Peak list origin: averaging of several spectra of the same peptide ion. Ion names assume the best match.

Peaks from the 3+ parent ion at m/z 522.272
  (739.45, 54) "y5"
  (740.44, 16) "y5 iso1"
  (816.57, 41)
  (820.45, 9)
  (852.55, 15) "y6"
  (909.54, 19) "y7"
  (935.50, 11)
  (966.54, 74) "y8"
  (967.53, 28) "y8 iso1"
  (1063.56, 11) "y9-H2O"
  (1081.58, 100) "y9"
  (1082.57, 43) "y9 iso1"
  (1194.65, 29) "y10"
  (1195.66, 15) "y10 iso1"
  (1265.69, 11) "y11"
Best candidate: TVVALDGGLYEHYK
Confidence: confident, 99%
Formula: C72H109N17O22; Calculated mass: 1563.7933 Da; Share of listed intensity explained: 87%

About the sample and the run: This sample is of Zea mays origin. Fragmentation was done with HCD. Fragment tolerance: 0.5 m/z.